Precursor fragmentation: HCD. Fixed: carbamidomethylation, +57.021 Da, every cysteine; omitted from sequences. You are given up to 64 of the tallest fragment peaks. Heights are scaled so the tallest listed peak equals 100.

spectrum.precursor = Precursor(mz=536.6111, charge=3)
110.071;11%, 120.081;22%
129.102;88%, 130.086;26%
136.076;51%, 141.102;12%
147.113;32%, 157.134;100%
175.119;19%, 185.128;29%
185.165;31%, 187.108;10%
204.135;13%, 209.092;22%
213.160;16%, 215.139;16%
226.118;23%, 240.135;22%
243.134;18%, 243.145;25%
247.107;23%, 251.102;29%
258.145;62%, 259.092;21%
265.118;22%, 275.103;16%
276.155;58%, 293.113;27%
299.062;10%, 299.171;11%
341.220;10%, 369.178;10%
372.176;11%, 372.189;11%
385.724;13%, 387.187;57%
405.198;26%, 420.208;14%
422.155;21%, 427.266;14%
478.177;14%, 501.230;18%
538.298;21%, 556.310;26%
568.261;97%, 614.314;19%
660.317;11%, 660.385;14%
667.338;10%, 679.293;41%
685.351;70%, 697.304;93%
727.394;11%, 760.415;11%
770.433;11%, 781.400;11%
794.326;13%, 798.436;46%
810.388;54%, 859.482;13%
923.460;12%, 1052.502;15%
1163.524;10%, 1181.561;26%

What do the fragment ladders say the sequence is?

The precursor m/z of 536.6111 at charge 3+ translates to a neutral mass of 1606.811 Da.

y ladder, starting at 19.018 for water plus a proton, read from the C-terminus:
y1 147.113: +128.095 = K
y2 276.155: +129.042 = E
y3 405.198: +129.043 = E
y4 568.261: +163.063 = Y
y5 697.304: +129.043 = E
y6 810.388: +113.084 = L/I
y ion 1181.561: +371.173 = residues not identified by this step
Whole peptide (MH+) minus the last y ion: 426.26 = residues not identified by this step

We read the b series from the N-terminus, starting from a proton (1.007):
b2 185.128: +184.121 = tentatively A + L/I, order unknown
b3 299.171: +114.043 = N
b4 427.266: +128.095 = K
b5 556.310: +129.044 = E
b6 685.351: +129.041 = E
b7 798.436: +113.085 = L/I

Partial sequence: [184.121 Da]NKEELLEYEEK. Leu and Ile weigh the same, so both are written L.

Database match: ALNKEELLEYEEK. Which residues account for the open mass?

184.121: AL, 184.121 by calculation
Peptide mass: 1606.809 Da (calculated).

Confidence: very strong, 99%
Ions assigned: 129.102 y1-18; 130.086 y1-17; 136.076 imm(Y); 147.113 y1; 157.134 a2; 185.128 b2; 215.139 internal EL-28; 243.134 internal EL; 243.145 internal NK; 258.145 y2-18; 259.092 internal EE; 265.118 internal EY-28; 275.103 internal EY-18; 276.155 y2; 293.113 internal EY; 299.171 b3; 372.176 internal EEL; 372.189 internal NKE; 387.187 y3-18; 405.198 y3; 422.155 internal EYE; 427.266 b4; 501.230 internal NKEE; 538.298 b5-18; 556.310 b5; 568.261 y4; 667.338 b6-18; 679.293 y5-18; 685.351 b6; 697.304 y5; 798.436 b7; 810.388 y6; 1181.561 y9